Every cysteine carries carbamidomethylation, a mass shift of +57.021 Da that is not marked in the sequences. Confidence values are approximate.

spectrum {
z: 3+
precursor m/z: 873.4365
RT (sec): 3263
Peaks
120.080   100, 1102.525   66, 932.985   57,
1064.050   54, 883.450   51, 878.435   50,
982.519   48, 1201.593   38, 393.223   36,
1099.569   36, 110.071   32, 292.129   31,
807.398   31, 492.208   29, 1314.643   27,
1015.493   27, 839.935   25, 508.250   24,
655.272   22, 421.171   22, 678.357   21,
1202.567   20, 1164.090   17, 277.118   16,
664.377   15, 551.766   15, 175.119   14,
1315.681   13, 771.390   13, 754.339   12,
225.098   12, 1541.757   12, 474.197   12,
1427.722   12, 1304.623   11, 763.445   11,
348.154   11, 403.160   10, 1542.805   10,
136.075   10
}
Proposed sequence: SGFEAYVVSHNLLVSHAEAVDAFR
How sure: secure, 99%
Alternatives: n/a
Molecular formula: C118H176N32O36
Monoisotopic mass: 2617.2925 Da
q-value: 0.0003
Stretches of unproven order: S1-F3, H10-L12, A19-V20, A22-F23
Ion assignments:
| m/z | ion |
|---|---|
| 120.080 | Imm-F |
| 1102.525 | y10 |
| 932.985 | y17^2 |
| 1064.050 | y19^2 |
| 883.450 | y16^2 |
| 878.435 | y8 |
| 982.519 | y18^2 |
| 1201.593 | y11 |
| 393.223 | y3 |
| 1099.569 | y20^2 |
| 110.071 | Imm-H |
| 292.129 | b3 |
| 807.398 | y7 |
| 492.208 | b5 |
| 1015.493 | y9 |
| 839.935 | y15^2 |
| 508.250 | y4 |
| 655.272 | b6 |
| 421.171 | b4 |
| 678.357 | y6 |
| 1164.090 | y21^2 |
| 277.118 | internal FE |
| 551.766 | y10^2 |
| 175.119 | y1 |
| 754.339 | b7 |
| 225.098 | internal SH |
| 474.197 | b5-18 |
| 1304.623 | b12 |
| 348.154 | internal FEA |
| 403.160 | b4-18 |
| 136.075 | Imm-Y |

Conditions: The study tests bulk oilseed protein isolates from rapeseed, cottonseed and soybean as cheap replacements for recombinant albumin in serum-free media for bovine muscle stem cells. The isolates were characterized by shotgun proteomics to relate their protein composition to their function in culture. The sample: organism: Brassica napus; material: rapeseed protein isolate; extract: alkaline extraction, acid precipitation, soluble at pH 7.2, ultrafiltration 3 kDa. The digesting enzyme was trypsin. Setup: Orbitrap Exploris 480, HCD.